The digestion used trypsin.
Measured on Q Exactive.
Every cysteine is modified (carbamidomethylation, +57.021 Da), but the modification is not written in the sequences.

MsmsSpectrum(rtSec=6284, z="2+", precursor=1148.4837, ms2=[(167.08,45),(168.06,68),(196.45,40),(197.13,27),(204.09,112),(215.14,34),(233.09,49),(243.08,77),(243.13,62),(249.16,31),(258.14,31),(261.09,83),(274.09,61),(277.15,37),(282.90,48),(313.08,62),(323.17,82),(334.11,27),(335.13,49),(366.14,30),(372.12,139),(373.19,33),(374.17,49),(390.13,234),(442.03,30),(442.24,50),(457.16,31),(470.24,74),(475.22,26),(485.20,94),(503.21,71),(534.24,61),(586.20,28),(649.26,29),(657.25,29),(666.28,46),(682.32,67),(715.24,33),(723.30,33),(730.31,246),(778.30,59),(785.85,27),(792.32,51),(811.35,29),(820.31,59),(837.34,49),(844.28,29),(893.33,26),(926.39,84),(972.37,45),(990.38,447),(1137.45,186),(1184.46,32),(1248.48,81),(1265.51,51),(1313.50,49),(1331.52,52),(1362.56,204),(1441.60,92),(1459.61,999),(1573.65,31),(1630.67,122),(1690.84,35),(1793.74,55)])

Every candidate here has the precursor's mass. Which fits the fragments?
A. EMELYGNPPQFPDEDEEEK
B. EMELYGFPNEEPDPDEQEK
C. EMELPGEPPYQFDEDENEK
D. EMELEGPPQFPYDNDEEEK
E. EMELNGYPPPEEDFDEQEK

A, that is, EMELYGNPPQFPDEDEEEK.

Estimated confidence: near certain
Peaks accounted for: 1459.61 is y12 | 990.38 is y8 | 730.31 is y12^2 | 390.13 is b3 | 1362.56 is y11 | 1137.45 is y9 | 372.12 is b3-H2O | 1630.67 is y14 | 485.20 is b4-H2O | 1441.60 is y12-H2O | 261.09 is b2 | 323.17 is int(PPQ) | 1248.48 is y10-NH3 | 243.08 is b2-H2O | 470.24 is int(PPQF) | 503.21 is b4 | 682.32 is int(PPQFPD) | 243.13 is int(EL) | 534.24 is y4 | 778.30 is y6 | 820.31 is b7-NH3 | 1793.74 is y15 | 1265.51 is y10 | 233.09 is a2 | 335.13 is int(YGN) | 374.17 is int(MEL) | 837.34 is b7 | 666.28 is b5 | 972.37 is y8-H2O | 277.15 is int(LY) | 215.14 is int(EL-CO) | 723.30 is b6 | 373.19 is int(PQF) | 715.24 is int(PDEDEE) | 1573.65 is y13 | 249.16 is int(LY-CO) | 457.16 is int(PDED) | 258.14 is y2-H2O | 649.26 is y5 | 586.20 is int(PDEDE) | 893.33 is y7 | 475.22 is a4